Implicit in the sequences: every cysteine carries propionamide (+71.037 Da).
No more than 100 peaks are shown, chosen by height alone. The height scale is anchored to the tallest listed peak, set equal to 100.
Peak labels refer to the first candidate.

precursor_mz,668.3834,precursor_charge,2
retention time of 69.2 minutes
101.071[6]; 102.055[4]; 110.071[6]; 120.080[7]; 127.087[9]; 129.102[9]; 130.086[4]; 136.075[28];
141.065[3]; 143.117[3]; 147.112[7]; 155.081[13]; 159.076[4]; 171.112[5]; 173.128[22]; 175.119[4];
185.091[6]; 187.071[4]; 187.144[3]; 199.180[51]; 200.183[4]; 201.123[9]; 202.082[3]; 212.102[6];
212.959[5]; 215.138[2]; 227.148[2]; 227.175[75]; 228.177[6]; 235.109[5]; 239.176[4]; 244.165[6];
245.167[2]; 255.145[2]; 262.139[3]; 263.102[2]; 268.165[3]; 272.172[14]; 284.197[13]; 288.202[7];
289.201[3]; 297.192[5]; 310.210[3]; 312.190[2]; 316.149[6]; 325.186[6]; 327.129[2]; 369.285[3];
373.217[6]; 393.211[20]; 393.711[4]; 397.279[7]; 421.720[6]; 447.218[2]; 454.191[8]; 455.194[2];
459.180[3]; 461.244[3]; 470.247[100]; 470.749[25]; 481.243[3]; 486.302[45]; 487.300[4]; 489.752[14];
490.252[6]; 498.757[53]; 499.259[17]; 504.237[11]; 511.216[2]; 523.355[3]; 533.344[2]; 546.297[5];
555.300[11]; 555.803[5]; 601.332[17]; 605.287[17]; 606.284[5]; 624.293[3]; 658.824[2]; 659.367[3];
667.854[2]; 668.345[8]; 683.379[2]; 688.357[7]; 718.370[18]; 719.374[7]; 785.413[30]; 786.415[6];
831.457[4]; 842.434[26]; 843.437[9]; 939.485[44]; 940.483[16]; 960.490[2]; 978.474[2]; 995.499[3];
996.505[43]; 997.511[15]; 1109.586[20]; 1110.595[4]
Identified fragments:
175.12  y1
272.17  y2
373.22  y3
486.30  y4
601.33  y5
688.36  y6
785.41  y7
393.21  y7++
842.43  y8
421.72  y8++
939.49  y9
470.25  y9++
996.51  y10
498.76  y10++
1109.59  y11
555.30  y11++
227.18  b2
397.28  b4
255.15  y2-NH3
461.24  y9-H2O++
489.75  y10-H2O++
546.30  y11-H2O++
533.34  b6-H2O
199.18  a2
369.29  a4
127.09  internal GP-CO
143.12  internal LG-CO
155.08  internal GP
171.11  internal LG
185.09  internal PS
187.14  internal LT-CO
212.10  internal GPG
215.14  internal LT
268.17  internal LGP
284.20  internal LLG
312.19  internal LTP
316.15  internal SN(deam)L
325.19  internal LGPG
454.19  internal PGPSN(deam)
200.18  a2 isotope
228.18  b2 isotope
393.71  y7++ isotope
455.19  internal PGPSN(deam) isotope
470.75  y9++ isotope
490.25  y10-H2O++ isotope
499.26  y10++ isotope
555.80  y11++ isotope
786.42  y7 isotope
843.44  y8 isotope
940.48  y9 isotope
997.51  y10 isotope
1110.60  y11 isotope
Match: LLLGPGPSN(deam)LTPR, probability 0.99
PTMs: deamidation on N9; Chemical formula: C60H102N16O18; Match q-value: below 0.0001; Protein: Alanine--glyoxylate aminotransferase (AGXT, A7MBF1); Residues the ladder does not order: none

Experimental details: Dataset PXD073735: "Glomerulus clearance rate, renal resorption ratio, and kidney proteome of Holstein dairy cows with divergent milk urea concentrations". The sample was obtained from Bos taurus. Cleaved with trypsin. Recorded on Q Exactive HF.